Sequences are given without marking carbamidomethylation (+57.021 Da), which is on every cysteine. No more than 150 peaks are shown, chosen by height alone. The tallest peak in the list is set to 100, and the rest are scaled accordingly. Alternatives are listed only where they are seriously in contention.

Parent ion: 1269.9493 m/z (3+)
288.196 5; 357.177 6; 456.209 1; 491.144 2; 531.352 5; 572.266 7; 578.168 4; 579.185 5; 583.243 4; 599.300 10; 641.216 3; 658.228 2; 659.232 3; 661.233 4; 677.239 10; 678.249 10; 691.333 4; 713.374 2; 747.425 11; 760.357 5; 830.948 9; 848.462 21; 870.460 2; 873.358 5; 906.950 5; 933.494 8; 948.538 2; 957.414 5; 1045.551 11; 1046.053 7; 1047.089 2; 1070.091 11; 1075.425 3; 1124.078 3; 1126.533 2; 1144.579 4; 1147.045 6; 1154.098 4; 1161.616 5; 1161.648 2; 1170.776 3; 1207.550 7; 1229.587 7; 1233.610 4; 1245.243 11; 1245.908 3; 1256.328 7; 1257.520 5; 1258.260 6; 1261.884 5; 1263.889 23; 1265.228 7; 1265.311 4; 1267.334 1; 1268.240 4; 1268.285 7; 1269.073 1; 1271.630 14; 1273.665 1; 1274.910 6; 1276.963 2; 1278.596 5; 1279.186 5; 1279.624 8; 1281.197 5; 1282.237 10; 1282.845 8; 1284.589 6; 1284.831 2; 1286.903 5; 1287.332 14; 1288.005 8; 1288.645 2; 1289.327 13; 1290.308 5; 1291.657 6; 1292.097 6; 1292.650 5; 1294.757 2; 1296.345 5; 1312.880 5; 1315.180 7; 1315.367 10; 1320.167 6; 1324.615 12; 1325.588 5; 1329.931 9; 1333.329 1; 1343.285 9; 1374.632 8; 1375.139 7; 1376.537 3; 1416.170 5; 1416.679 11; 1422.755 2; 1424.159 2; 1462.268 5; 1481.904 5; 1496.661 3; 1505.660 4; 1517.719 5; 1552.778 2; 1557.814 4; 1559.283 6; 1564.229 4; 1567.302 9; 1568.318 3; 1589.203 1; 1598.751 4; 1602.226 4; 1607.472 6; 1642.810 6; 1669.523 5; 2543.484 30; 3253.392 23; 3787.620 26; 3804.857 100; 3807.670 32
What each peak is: 491.144 b4+, 531.352 y5+, 578.168 b5+, 659.232 b6-H2O+, 677.239 b6+, 747.425 y7+, 848.462 y8+, 873.358 b8+, 1045.551 y19++, 1046.053 y19++ M+1, 1075.425 b10+, 1161.648 y11+, 1257.520 b12-H2O+, 1291.657 y12-NH3+, 1292.650 y12-NH3+ M+1, 1422.755 y13+, 1557.814 y29-NH3++
First choice: DDMESVPVSDTVTQDVPQLTDLNFVDVTDTTIGLK
Confidence: 90%
Mods: none
Calculated monoisotopic mass: 3806.8296 Da
Precursor error: -0.9 ppm
Intensity explained: 12%
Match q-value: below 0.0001
Observed mass: 3806.826 Da

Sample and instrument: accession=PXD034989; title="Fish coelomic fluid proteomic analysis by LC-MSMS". Protein cleavage by trypsin. Instrument: timsTOF Pro.